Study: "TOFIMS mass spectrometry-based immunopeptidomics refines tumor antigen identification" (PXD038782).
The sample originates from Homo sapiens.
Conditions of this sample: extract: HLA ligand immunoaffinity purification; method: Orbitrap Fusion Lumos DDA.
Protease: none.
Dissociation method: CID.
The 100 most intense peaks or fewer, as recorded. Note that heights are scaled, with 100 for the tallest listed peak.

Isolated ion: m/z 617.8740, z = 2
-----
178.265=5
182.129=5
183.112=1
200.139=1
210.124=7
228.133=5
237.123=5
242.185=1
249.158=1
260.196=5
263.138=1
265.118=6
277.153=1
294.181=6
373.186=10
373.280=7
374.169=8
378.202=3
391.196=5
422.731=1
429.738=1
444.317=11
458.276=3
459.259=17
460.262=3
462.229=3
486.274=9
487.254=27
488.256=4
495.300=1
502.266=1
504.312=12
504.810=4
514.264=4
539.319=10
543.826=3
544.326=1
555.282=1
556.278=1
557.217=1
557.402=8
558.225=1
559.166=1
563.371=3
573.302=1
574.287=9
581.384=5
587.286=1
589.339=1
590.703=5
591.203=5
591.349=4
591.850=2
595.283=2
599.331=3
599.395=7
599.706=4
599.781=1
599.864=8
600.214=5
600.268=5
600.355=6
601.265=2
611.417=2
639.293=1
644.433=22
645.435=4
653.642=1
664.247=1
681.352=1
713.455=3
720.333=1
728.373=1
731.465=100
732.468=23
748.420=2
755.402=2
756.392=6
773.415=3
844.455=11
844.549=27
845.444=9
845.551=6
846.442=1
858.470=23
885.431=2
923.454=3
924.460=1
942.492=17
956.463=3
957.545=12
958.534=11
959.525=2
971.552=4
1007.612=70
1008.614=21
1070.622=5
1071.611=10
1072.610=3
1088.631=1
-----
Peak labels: y2 +LK = 260.196 | y3 +L = 373.280 | y4 +A = 444.317 | y5 +L = 557.402 | y6 +S = 644.433 | y7 +S = 731.465 | y8 +I = 844.549 | y9 +Y = 1007.612 | y9^2+ = 504.312 | b2 +QV = 228.133 | b3 +Y = 391.196 | b10 = 1088.631 | y2-H2O = 242.185 | y7-H2O = 713.455 | y9-H2O^2+ = 495.300 | b2-H2O = 210.124 | b3-H2O = 373.186 | b3-NH3 = 374.169 | b4-H2O = 486.274 | b4-NH3 = 487.254 | b5-H2O = 573.302 | b5-NH3 = 574.287 | b7-H2O = 773.415 | b8-H2O = 844.455 | b8-NH3 = 845.444 | b9-H2O = 957.545 | b10-H2O = 1070.622 | b10-NH3 = 1071.611 | a2 = 200.139 | int. YI-CO = 249.158 | int. VY = 263.138 | int. YI = 277.153 | b4-NH3 iso1 = 488.256 | y9^2+ iso1 = 504.810 | y6 iso1 = 645.435 | y7 iso1 = 732.468 | y8 iso1 = 845.551 | b8-NH3 iso1 = 846.442 | y9 iso1 = 1008.614 | b10-NH3 iso1 = 1072.610
Best candidate: QVYISSLALLK
Confidence in the match: very strong
Elemental formula: C58H99N13O16; Calculated monoisotopic mass: 1233.7333 Da; Precursor error: +0.1 ppm; Backbone bonds with an ion: 9 of 10; Protein's organism: Homo sapiens; Order taken from the database: Q1-V2
Apparently also in the isolation window: TYLPAPEGLKF (2+), giving b2 = 265.118 | y2 = 294.181 | b3 = 378.202 | y8 = 858.470 | b9 = 942.492 | y9 = 971.552